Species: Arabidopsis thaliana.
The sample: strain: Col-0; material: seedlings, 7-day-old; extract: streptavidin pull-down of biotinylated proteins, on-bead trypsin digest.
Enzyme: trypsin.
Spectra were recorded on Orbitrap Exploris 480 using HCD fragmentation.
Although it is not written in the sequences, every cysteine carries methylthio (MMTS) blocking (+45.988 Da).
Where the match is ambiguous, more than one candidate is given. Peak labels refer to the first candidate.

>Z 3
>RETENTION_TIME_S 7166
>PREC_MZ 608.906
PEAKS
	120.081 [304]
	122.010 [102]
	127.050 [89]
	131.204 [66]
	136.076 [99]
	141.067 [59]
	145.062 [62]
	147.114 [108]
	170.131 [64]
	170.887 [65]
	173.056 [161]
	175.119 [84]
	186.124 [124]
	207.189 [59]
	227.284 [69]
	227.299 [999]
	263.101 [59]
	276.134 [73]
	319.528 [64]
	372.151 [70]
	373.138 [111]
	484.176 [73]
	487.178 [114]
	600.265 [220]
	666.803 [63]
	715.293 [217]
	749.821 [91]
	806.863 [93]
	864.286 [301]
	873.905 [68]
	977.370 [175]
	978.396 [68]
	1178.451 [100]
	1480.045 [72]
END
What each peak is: 175.119: y1, 487.178: y3, 600.265: y4, 715.293: y5, 864.286: y6, 977.370: y7, 173.056: b2, 373.138: b4, 145.062: a2, 276.134: internal FQ, 120.081: immonium F, 136.076: immonium Y
Match: GDEAFQAEICDIYCR
Estimated confidence: 0.99
Explained intensity: 42%
Bonds covered: 8 of 14
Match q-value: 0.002
Measured neutral mass: 1823.696 Da